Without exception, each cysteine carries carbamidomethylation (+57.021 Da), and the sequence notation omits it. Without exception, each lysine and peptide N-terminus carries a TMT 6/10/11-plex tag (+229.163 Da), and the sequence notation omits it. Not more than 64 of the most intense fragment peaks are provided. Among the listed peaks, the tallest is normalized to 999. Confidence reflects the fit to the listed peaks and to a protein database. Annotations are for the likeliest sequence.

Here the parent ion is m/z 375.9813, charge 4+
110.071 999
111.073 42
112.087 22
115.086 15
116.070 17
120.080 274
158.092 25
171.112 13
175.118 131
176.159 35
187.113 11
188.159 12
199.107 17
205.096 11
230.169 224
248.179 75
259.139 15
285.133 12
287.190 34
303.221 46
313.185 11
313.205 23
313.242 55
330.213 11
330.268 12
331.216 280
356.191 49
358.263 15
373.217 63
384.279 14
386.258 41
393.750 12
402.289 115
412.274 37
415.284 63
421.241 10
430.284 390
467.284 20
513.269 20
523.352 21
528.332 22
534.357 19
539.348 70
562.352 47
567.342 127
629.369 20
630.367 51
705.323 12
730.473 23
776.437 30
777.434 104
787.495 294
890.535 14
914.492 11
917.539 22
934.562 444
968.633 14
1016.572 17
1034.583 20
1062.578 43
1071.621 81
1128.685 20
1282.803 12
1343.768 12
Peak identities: 175.118: y1 +R | 373.217: y3 +PT | 187.113: y3^2 | 730.473: y4 +K | 787.495: y5 +G | 934.562: y6 +F | 1071.621: y7 +H | 331.216: b1 +T | 430.284: b2 +V | 567.342: b3 +H | 1128.685: b6 +FGK | 158.092: y1-17 | 259.139: y2-17 | 356.191: y3-17 | 917.539: y6-17 | 412.274: b2-18 | 303.221: a1 | 402.289: a2 | 539.348: a3 | 171.112: int. PT-28 | 199.107: int. PT | 205.096: int. FG | 285.133: int. HF | 415.284: int. GK | 562.352: int. FGK | 110.071: H immonium | 112.087: R-17 immonium | 120.080: F immonium | 230.169: cleaved tag | 111.073: H immonium isotope
Sequence: TVHFGKPTR
Match probability: 99%
Lower-ranked matches: -
Elemental formula: C63[13C]8H115N17[15N]2O16 | Mass error: -1.2 ppm | Matched intensity: 82% | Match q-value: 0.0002 | From protein: Xaa-Pro aminopeptidase 1 (NEMVEDRAFT_v1g173120, A7SQ75) | Position in protein: 456-464 | Protein's organism: Nematostella vectensis | Precursor neutral mass: 1499.896 Da

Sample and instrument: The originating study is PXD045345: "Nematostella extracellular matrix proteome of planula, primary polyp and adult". The sample was obtained from Nematostella vectensis. Experimental condition: material: decellularized mesoglea (extracellular matrix). The digesting enzyme was trypsin. Instrument: Q Exactive.